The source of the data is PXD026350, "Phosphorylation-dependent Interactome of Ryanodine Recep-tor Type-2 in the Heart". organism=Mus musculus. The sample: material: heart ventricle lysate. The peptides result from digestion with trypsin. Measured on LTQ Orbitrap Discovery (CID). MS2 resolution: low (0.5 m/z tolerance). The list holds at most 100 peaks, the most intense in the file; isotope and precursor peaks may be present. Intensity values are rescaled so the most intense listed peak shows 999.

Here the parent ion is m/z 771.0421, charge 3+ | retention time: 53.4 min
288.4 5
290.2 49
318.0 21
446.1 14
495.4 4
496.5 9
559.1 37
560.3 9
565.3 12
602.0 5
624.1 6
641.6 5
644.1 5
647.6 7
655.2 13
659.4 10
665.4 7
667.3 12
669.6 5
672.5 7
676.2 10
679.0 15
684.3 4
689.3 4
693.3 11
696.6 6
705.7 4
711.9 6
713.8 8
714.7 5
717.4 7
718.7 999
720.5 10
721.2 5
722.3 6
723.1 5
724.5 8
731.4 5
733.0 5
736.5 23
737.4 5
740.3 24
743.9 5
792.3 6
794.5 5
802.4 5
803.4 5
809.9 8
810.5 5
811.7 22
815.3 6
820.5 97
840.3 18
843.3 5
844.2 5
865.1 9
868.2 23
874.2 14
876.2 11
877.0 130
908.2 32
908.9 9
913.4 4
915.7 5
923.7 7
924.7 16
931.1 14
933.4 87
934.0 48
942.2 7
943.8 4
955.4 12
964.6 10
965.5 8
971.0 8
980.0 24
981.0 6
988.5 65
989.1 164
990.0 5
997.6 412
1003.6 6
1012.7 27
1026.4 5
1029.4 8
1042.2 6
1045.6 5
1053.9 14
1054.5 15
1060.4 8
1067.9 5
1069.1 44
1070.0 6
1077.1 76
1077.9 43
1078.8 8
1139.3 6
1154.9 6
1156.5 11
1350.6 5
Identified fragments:
- 740.3: y12++
- 820.5: y13++
- 877.0: y14++
- 997.6: y16++
- 318.0: b2
- 559.1: b4
- 736.5: b12++
- 1012.7: b16++
- 1069.1: b17++
- 988.5: y16-H2O++
- 989.1: y16-NH3++
- 290.2: a2
- 933.4: y15++ or a7
- 560.3: b4 M+1
Call: (+57.02)-FLQLLC(+57.02)EGHNSDFQNYLR (prob. 80%)